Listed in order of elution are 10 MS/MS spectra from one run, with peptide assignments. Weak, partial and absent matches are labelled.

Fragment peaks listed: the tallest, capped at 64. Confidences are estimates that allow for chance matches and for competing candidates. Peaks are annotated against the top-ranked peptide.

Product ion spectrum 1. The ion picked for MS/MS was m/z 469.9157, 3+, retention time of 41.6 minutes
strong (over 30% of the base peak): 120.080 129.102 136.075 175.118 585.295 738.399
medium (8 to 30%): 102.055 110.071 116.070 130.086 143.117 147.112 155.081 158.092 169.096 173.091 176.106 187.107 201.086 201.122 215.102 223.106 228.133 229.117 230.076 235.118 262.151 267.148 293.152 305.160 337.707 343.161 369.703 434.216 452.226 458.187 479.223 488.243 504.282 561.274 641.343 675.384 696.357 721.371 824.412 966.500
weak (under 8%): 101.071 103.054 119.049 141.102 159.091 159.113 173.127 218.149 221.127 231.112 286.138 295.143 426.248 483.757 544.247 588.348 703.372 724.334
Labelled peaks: [(175.118, "y1+ +R"), (504.282, "y4+ +SNK"), (641.343, "y5+ +H"), (738.399, "y6+ +P"), (369.703, "y6++"), (426.248, "y7++ +I"), (966.500, "y8+ +D"), (483.757, "y8++"), (215.102, "b2+ +VD"), (158.092, "y1-NH3+"), (721.371, "y6-NH3+"), (187.107, "a2+"), (228.133, "int GGL"), (230.076, "int DGG"), (286.138, "int GLD"), (343.161, "int DGGL"), (110.071, "imm(H)")]
Rank 1: VDGGLDIPHSNKR
Estimated confidence: secure
PTMs: none; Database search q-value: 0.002; From protein: RP-L5e (MEDL_49987, A0A8S3U208); Taxon: Mytilus edulis; Neutral mass: 1406.725 Da; Residues the ladder does not order: V1-D2, G3-L5, S10-K12

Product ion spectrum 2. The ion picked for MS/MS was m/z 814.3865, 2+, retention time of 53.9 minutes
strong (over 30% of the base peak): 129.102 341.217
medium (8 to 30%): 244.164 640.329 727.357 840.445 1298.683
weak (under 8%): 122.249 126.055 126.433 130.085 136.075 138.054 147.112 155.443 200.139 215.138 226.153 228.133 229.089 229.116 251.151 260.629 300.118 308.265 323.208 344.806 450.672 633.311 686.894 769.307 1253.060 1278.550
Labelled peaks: [(147.112, "y1+ +K"), (244.164, "y2+ +P"), (341.217, "y3+ +P"), (640.329, "y6+ +PSD"), (727.357, "y7+ +S"), (840.445, "y8+ +I"), (129.102, "y1-H2O+"), (130.085, "y1-NH3+"), (226.153, "y2-H2O+"), (323.208, "y3-H2O+"), (769.307, "b7-H2O+"), (200.139, "int NI-CO"), (228.133, "int NI"), (300.118, "int PSD")]
Rank 1: ESDNNNIISPSDPPK via the M+1 peak
Estimated confidence: probable
PTMs: none; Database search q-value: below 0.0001; From protein: ARHGAP22_24_25 (MEDL_7274, A0A8S3QBJ0); Taxon: Mytilus edulis; Neutral mass: 1626.758 Da (M+1 peak); Residues the ladder does not order: E1-I7, P10-D12

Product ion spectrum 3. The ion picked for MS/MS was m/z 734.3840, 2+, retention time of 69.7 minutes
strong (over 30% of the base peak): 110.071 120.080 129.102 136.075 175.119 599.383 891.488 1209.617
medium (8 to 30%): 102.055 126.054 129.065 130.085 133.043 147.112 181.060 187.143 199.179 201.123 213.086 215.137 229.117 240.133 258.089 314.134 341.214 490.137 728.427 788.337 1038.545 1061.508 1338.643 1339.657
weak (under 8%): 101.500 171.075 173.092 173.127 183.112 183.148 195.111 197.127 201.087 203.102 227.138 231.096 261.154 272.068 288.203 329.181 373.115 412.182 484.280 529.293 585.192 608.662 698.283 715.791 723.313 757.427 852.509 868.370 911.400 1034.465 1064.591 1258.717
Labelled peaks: [(175.119, "y1+ +R"), (288.203, "y2+ +I"), (599.383, "y5+ +PTL"), (728.427, "y6+ +E"), (891.488, "y7+ +Y"), (1038.545, "y8+ +F"), (1209.617, "y10+ +GN"), (1338.643, "y11+ +E"), (868.370, "b7+"), (240.133, "b2-H2O+"), (412.182, "b4-NH3+"), (102.055, "imm(E)"), (120.080, "imm(F)"), (136.075, "imm(Y)"), (1339.657, "y11+ isotope")]
Rank 1: KEGNFYEPTLIR via the M+1 peak
Estimated confidence: secure
PTMs: none; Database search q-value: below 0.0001; From protein: Succinate-semialdehyde dehydrogenase (MEDL_68532, A0A8S3VKT0); Taxon: Mytilus edulis; Neutral mass: 1466.753 Da (M+1 peak); Residues the ladder does not order: G3-N4, P8-L10

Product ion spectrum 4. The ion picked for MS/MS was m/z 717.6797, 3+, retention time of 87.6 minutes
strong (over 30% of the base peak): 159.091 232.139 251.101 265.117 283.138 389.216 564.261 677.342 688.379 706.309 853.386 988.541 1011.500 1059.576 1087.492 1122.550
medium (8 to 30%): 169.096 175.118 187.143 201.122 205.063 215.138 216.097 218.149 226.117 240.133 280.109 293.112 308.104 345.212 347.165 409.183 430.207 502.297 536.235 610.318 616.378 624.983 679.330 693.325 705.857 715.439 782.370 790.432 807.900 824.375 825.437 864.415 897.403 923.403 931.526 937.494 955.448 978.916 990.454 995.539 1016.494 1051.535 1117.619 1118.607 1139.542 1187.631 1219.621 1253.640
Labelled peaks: [(218.149, "y2+ +AK"), (389.216, "y4+ +GN"), (502.297, "y5+ +L"), (688.379, "y6+ +W"), (825.437, "y7+ +H"), (1011.500, "y9+ +GE"), (677.342, "y12++ +TLQ"), (705.857, "y13++ +G"), (807.900, "y15++ +GF"), (536.235, "b4+"), (1139.542, "b10+"), (201.122, "y2-NH3+"), (1122.550, "y10-NH3+"), (251.101, "a2+"), (159.091, "imm(W)")]
Rank 1: DYKEGFGTLQGEHWLGNAK via the M+1 peak
Estimated confidence: secure
PTMs: none; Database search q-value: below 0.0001; Neutral mass: 2150.017 Da (M+1 peak); Residues the ladder does not order: D1-E4, G5-F6, T8-Q10, G11-E12, G16-N17, A18-K19

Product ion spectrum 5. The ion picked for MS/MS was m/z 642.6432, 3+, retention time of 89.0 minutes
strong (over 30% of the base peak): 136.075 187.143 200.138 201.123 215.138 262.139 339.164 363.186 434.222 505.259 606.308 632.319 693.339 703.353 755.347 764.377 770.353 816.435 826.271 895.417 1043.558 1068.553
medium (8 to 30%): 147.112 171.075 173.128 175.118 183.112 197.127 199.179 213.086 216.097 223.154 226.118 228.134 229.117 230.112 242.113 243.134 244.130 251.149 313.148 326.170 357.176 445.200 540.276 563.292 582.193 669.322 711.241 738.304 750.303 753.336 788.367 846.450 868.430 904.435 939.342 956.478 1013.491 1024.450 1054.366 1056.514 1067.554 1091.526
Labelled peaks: [(147.112, "y1+ +K"), (262.139, "y2+ +D"), (363.186, "y3+ +T"), (434.222, "y4+ +A"), (505.259, "y5+ +A"), (606.308, "y6+ +T"), (693.339, "y7+ +S"), (764.377, "y8+ +A"), (895.417, "y9+ +M"), (1024.450, "y10+ +E"), (216.097, "b2+ +TN"), (445.200, "b4+ +TQ"), (788.367, "b7+ +LET"), (244.130, "y2-H2O+"), (540.276, "b5-H2O+"), (669.322, "b6-H2O+")]
Rank 1: TNTQLETLEMASTAATDK via the M+1 peak
Estimated confidence: secure
PTMs: none; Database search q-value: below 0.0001; From protein: TMOD (MEDL_14474, A0A8S3QS36); Taxon: Mytilus edulis; Neutral mass: 1924.908 Da (M+1 peak); Residues the ladder does not order: T1-N2, T3-Q4, L5-T7

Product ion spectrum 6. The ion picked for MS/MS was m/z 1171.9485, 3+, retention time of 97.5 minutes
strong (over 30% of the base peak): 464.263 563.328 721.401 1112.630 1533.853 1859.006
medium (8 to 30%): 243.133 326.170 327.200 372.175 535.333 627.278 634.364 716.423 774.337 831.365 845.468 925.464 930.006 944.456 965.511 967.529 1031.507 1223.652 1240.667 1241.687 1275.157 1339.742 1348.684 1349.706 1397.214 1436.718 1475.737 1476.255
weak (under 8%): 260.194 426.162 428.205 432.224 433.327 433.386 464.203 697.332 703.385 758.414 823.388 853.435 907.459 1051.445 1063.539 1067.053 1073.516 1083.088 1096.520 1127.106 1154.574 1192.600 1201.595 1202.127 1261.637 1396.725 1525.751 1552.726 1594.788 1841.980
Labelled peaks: [(260.194, "y2+ +LK"), (716.423, "y7+"), (845.468, "y8+ +E"), (1112.630, "y11+ +PAV"), (1240.667, "y12+ +Q"), (1339.742, "y13+ +V"), (1127.106, "y21++"), (1275.157, "y24++ +PAQ"), (1397.214, "y26++ +PF"), (1476.255, "y28++ +AS"), (327.200, "b3+ +NVI"), (464.263, "b4+ +H"), (563.328, "b5+ +V"), (634.364, "b6+ +A"), (721.401, "b7+ +S"), (965.511, "b9+ +PF"), (1348.684, "b13+"), (1031.507, "b19++"), (1201.595, "b22++ +IVQ"), (1223.652, "y12-NH3+"), (703.385, "b7-H2O+"), (1192.600, "b22-H2O++"), (535.333, "a5+"), (243.133, "int EI")]
Rank 1: NVIHVASPFPAQSPKDEN[Deamidated]EIVQPAVEGTQAVLK
Estimated confidence: uncertain
Other possibilities: NVIHVASPFPAQ[Deamidated]SPKDENEIVQPAVEGTQAVLK - outside chance
Neutral mass: 3512.824 Da

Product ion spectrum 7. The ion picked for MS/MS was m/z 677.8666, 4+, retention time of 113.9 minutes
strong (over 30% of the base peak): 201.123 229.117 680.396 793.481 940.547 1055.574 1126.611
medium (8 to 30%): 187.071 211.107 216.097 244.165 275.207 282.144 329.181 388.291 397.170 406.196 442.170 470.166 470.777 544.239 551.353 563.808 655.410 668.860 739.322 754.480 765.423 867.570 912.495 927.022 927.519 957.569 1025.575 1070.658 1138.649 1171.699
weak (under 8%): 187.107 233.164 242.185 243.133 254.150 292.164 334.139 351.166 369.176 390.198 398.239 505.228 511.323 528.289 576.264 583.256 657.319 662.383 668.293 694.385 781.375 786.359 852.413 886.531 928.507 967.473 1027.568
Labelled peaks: [(886.531, "y7+"), (957.569, "y8+ +A"), (1070.658, "y9+ +I"), (1171.699, "y10+ +T"), (927.022, "y16++"), (229.117, "b2+ +LD"), (242.185, "y2-H2O+"), (940.547, "y8-NH3+"), (470.777, "y8-NH3++"), (211.107, "b2-H2O+"), (544.239, "b5-H2O+"), (201.123, "a2+"), (334.139, "int VSM[Oxidation]"), (927.519, "y16++ isotope")]
Rank 1: LDVSM[Oxidation]YKPEELNVTIAEDRLIIK via the M+3 peak
Estimated confidence: favoured
Other possibilities: LDVSM[Oxidation]YKPEELN[Deamidated]VTIAEDRLIIK via the M+2 peak - outside chance
From protein: CRYAB (MEDL_63267, A0A8S3VBZ7); Taxon: Mytilus edulis; Neutral mass: 2707.437 Da (M+3 peak)

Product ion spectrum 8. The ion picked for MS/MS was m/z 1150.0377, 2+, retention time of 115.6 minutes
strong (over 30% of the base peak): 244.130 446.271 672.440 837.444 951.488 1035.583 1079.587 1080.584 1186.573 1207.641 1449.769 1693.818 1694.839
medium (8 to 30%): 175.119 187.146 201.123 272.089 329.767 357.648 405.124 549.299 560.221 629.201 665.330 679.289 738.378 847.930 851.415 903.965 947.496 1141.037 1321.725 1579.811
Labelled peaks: [(175.119, "y1+ +R"), (446.271, "y4+ +LSA"), (738.378, "y6+ +YE"), (837.444, "y7+ +V"), (951.488, "y8+ +N"), (1079.587, "y9+ +K"), (1207.641, "y10+ +Q"), (1449.769, "y12+ +EL"), (903.965, "y15++ +LDE"), (405.124, "b4+"), (272.089, "b3-H2O+"), (201.123, "int SL"), (1080.584, "y9+ isotope")]
Rank 1: SSDDSLDEELQKNVYELSAR via the M+1 peak
Estimated confidence: secure
PTMs: none; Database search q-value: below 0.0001; From protein: Uncharacterized protein (MEDL_12583, A0A8S3QXK3); Taxon: Mytilus edulis; Neutral mass: 2298.061 Da (M+1 peak); Residues the ladder does not order: S1-D4, L6-E8, E9-L10, Y15-E16, L17-A19

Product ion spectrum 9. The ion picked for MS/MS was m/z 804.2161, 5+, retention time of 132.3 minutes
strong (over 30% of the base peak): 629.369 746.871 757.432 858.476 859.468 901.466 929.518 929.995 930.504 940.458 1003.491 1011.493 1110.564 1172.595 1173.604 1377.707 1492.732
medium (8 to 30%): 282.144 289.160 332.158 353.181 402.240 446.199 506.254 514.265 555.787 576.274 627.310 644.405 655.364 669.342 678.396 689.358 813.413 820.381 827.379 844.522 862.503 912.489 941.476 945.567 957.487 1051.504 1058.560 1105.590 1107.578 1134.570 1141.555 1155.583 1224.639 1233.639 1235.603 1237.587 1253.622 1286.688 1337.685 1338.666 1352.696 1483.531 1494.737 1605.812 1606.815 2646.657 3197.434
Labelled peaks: [(644.405, "y5+"), (844.522, "y7+ +SL"), (945.567, "y8+ +T"), (1105.590, "y9+ +C[Carbamidomethyl]"), (1233.639, "y10+ +Q"), (1377.707, "y12+ +GS"), (689.358, "y12++"), (1492.732, "y13+ +N[Deamidated]"), (746.871, "y13++"), (1605.812, "y14+ +I"), (901.466, "y16++ +PV"), (929.995, "y17++ +G"), (1003.491, "y18++ +M[Oxidation]"), (669.342, "y18+++"), (1134.570, "y20++ +YV"), (827.379, "b7+"), (940.458, "b8+ +I"), (1253.622, "b11+ +ELA"), (627.310, "b11++"), (1352.696, "b12+ +V"), (1051.504, "b9-H2O+"), (1235.603, "b11-H2O+"), (332.158, "int PAY"), (446.199, "int NPAY"), (930.504, "y17++ isotope"), (1606.815, "y14+ isotope")]
Rank 1: ELPDEDKIELAVINPAYVM[Oxidation]GPVIN[Deamidated]GSQC[Carbamidomethyl]TSLEIVKR via the M+2 peak
Estimated confidence: probable
PTMs: oxidation on M19, deamidation on N24 and carbamidomethylation on C28; From protein: NAD-dependent epimerase/dehydratase domain-containing protein (MEDL_32712, A0A8S3SEA7); Taxon: Mytilus edulis; Neutral mass: 4016.044 Da (M+2 peak); Residues the ladder does not order: E1-K7, E9-A11, I13-A16, Y17-V18, P21-V22, G25-S26, S30-L31, E32-R36

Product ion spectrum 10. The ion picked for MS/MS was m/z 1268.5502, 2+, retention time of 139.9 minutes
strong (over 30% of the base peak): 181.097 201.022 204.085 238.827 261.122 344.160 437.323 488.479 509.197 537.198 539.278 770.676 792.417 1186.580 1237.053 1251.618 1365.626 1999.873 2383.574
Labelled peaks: [(792.417, "y6+"), (1365.626, "y11+"), (261.122, "b2+ +YP"), (537.198, "b4+ +M[Oxidation]E"), (344.160, "b3-CH4SO+")]
Rank 1: YPM[Oxidation]EPMEEFDSEEIQEFLQK via the M+1 peak
Estimated confidence: outside chance
Other possibilities: YPM[Oxidation]EPMEEFDSEEIQ[Deamidated]EFLQK - outside chance; YPM[Oxidation]EPMEEFDSEEIQEFLQ[Deamidated]K - outside chance
Neutral mass: 2535.086 Da (M+1 peak)

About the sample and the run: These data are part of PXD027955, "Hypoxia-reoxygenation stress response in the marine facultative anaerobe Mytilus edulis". The sample comes from Mytilus edulis. Experimental condition: material: digestive gland mitochondria; extract: phosphoprotein enrichment; treatment: hypoxia-reoxygenation (10 min anoxia, 15 min reoxygenation). Digested with trypsin. The instrument was Q Exactive.